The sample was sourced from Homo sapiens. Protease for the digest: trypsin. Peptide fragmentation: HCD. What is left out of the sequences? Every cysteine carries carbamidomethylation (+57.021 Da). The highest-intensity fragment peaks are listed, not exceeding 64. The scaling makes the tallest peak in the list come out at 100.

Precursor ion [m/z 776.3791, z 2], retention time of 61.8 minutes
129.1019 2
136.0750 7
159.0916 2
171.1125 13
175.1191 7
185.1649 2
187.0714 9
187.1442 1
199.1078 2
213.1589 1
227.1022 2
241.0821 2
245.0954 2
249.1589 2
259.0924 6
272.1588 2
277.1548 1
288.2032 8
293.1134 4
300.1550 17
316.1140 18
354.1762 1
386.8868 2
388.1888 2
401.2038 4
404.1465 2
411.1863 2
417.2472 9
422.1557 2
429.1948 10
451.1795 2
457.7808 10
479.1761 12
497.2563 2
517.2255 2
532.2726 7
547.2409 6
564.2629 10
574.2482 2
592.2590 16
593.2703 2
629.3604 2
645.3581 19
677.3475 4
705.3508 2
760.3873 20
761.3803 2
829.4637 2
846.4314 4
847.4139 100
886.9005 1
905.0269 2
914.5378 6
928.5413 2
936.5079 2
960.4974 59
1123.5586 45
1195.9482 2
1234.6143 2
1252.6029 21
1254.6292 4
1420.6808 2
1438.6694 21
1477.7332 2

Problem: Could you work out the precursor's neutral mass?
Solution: The value is 1550.744 Da, the product of (m/z − 1.00728) and 2.

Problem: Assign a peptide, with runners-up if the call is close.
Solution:
  IGEEYISDLDQ(deam)LR, 99%

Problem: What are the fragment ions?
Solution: 847.41 -> y7, 960.50 -> y8, 1123.56 -> y9, 1252.60 -> y10, 1438.67 -> y12, 760.39 -> y6, 645.36 -> y5, 316.11 -> internal GEE, 300.16 -> b3, 592.26 -> b5, 171.11 -> b2, 479.18 -> internal GEEY, 429.19 -> b4, 564.26 -> a5, 417.25 -> y3, 187.07 -> internal GE, 288.20 -> y2, 136.08 -> Y immonium, 175.12 -> y1, 532.27 -> y4, 259.09 -> internal EE, 401.20 -> a4, 293.11 -> internal EY, 677.35 -> a6, 249.16 -> internal YI-CO, 705.35 -> b6, 411.19 -> b4-H2O, 422.16 -> internal EEY, 404.15 -> internal EEY-H2O, 272.16 -> a3, 241.08 -> internal EE-H2O, 574.25 -> b5-H2O, 277.15 -> internal YI

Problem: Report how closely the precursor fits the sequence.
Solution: That is an error of -1.8 ppm, since the calculated m/z is 776.3805.

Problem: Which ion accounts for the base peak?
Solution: The ion observed at m/z 847.4139 is y7. It represents the last 7 residues (SDLDQLR), charge 1+.

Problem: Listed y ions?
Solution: y1, y2, y3, y4, y5, y6, y7, y8, y9, y10 and y12.